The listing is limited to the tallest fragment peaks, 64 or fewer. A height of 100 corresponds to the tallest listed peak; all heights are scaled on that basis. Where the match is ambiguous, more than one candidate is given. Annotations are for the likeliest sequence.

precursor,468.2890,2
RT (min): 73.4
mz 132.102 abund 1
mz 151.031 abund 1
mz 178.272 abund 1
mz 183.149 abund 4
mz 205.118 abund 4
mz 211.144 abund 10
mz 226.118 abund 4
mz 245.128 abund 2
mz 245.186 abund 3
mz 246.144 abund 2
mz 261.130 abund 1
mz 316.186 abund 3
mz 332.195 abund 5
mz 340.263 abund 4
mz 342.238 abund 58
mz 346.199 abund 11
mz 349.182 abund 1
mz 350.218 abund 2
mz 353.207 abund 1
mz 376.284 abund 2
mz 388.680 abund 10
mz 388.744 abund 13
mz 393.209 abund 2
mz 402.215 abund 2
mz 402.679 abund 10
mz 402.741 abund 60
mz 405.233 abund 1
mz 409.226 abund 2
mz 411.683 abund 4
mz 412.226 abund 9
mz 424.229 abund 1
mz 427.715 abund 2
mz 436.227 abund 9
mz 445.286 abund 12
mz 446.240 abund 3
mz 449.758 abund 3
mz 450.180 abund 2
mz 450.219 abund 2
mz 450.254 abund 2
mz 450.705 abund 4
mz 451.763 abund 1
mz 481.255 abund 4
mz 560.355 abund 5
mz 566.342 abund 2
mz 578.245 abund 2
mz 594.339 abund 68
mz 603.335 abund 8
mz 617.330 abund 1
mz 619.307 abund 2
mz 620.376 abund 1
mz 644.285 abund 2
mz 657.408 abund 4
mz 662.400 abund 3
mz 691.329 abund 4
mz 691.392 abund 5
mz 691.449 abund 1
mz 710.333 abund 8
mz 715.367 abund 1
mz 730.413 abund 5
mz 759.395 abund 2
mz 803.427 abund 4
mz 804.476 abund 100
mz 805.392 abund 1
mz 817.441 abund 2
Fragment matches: y1 +I at 132.102, y2 +L at 245.186, y3 +P at 342.238, y6 +HVL at 691.449, b2 +FP at 245.128, b4 +HV at 481.255, b5 +L at 594.339, b6 +P at 691.392, b6^2+ at 346.199, b7 +L at 804.476, b7^2+ at 402.741, a5 at 566.342, int LP-28 at 183.149, int LP at 211.144, int HVL at 350.218, int PHVLPL at 657.408
Potential peptides:
* FPHVLPLI	firm, 98%
Mods: none
Formula: C48H74N10O9
Calculated monoisotopic mass: 934.5640 Da
Mass error: -0.6 ppm
Explained intensity: 66%
Bond coverage: 5 of 7
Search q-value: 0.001
From protein: SH2 domain-containing protein 3C (SH2D3C, Q8N5H7)
Residues: 743-750
Protein's organism: Homo sapiens
Observed mass: 934.563 Da
Residues the ladder does not order: F1-P2, H3-V4
Apparently also in the isolation window: IAFPTSISV, charge 2, m/z 467.77; its peaks: y2 at 205.118, b3 at 332.195, y4 at 405.233, y6 at 603.335, b6 at 617.330, b7 at 730.413, b8 at 817.441

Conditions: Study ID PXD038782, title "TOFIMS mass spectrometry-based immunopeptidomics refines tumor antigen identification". Taxonomy: Homo sapiens. Recorded for this sample: extract: HLA ligand immunoaffinity purification; method: Orbitrap Fusion Lumos DDA. Was there a digestion step? No, the peptides were measured without protease treatment. Spectra were acquired by CID fragmentation.